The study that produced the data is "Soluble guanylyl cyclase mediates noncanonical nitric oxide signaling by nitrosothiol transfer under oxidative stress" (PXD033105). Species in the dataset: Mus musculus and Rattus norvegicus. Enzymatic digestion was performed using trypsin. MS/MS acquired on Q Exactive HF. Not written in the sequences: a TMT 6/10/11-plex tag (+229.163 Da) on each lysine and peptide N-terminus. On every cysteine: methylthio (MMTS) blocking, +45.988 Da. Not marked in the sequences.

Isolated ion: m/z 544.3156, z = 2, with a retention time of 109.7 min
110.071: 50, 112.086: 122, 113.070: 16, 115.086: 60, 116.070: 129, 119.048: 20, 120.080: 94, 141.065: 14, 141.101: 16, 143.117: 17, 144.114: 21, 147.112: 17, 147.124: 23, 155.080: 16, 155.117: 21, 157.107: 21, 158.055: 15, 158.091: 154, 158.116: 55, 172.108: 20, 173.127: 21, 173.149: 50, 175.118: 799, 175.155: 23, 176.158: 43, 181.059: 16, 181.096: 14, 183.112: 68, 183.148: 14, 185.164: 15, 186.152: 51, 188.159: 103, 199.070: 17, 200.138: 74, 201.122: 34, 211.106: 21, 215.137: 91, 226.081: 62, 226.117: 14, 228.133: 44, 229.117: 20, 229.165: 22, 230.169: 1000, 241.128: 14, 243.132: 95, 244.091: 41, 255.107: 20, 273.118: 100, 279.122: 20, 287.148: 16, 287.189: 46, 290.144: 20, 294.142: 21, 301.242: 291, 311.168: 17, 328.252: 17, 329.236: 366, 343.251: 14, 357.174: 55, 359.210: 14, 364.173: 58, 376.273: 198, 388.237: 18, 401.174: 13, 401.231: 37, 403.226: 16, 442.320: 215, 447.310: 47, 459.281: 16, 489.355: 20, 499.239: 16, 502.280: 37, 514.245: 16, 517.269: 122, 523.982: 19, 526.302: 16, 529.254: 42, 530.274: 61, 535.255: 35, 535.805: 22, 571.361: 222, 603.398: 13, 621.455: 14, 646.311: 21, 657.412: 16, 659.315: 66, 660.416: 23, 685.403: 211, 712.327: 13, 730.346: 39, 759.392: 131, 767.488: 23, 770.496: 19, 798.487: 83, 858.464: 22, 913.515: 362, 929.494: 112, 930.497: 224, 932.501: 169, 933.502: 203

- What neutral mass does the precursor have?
  Computed: 1086.617 Da. Method: (m/z − 1.00728) × 2.

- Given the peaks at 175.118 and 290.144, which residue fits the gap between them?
  Taking the difference yields 115.026, in agreement with aspartate (D), residue mass 115.027.

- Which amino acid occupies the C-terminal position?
  That is arginine (R).

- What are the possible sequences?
  VLENLDR
Reliability: very high

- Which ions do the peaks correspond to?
  y1 (175.118), y2 (290.144), y3 (403.226), y4 (517.269), y5 (646.311), y6 (759.392), b1 (329.236), b2 (442.320), b3 (571.361), b4 (685.403), b5 (798.487), b6 (913.515), y1-H2O (157.107), y1-NH3 (158.091), y2-NH3 (273.118), a1 (301.242), a4 (657.412), a5 (770.496), precursor-NH3++ (535.805), internal NL-CO (200.138), internal LD-CO (201.122), internal LE-CO (215.137), internal EN-H2O (226.081), internal NL (228.133), internal LD (229.117), internal LE (243.132), internal EN (244.091), internal LEN (357.174), imm. R-NH3 (112.086), tag ion (230.169)

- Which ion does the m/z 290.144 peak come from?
  m/z 290.144 is identified as y2, representing the last 2 residues (DR), charge 1+.